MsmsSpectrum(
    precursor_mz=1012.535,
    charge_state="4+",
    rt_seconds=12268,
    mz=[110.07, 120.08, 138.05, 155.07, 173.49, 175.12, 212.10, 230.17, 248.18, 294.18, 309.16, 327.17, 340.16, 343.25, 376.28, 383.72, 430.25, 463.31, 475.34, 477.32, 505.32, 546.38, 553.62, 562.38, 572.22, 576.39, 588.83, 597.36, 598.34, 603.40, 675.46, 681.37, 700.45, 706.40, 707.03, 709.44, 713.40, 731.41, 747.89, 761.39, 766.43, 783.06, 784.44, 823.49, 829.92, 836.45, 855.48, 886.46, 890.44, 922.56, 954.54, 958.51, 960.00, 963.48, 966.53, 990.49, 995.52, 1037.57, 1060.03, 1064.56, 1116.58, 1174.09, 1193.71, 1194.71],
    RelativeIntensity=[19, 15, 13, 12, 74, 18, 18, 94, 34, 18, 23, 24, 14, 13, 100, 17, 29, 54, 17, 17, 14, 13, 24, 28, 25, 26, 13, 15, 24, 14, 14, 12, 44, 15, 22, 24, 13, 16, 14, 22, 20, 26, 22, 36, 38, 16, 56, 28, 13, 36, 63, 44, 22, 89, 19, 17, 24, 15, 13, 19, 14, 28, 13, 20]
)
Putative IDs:
#1 [TMT6plex]-K[TMT6plex]QGSTTDNAC[Carbamidomethyl]HLFAELDPNQPASAIVNFVSK[TMT6plex] 0.99
Modified residues: a TMT 6/10/11-plex tag on the N-terminus, a TMT 6/10/11-plex tag on K1, carbamidomethylation on C10 and a TMT 6/10/11-plex tag on K31 | Elemental formula: C169[13C]12H287N44[15N]3O55S | Monoisotopic mass: 4046.1140 Da | Explained intensity: 44% | Bonds covered: 17 of 30 | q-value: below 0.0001 | Neutral mass: 4046.111 Da
What each peak is: 110.07 [imm. H], 120.08 [imm. F], 230.17 [whole tag], 327.17 [int(PASA)], 340.16 [int(PNQ)], 376.28 [y1], 463.31 [y2], 553.62 [b11^3], 562.38 [y3], 588.83 [b7^2], 597.36 [y9^2], 681.37 [b9^2], 707.03 [b15^3], 709.44 [y4], 761.39 [b10^2], 783.06 [b17^3], 823.49 [y5], 829.92 [b11^2], 886.46 [b12^2], 922.56 [y6], 960.00 [b13^2], 995.52 [b14^2], 1060.03 [b15^2], 1116.58 [b16^2], 1174.09 [b17^2], 1193.71 [y9]

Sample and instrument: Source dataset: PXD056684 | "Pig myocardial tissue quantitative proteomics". The sample was taken from Sus scrofa domesticus. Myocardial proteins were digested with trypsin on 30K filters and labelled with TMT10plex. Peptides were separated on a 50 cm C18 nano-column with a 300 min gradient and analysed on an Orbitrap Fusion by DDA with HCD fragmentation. The sample: strain: Large White; material: myocardial tissue. Enzymatic digestion was performed using trypsin. Peptides were fragmented with HCD and the spectra were recorded on Orbitrap Fusion.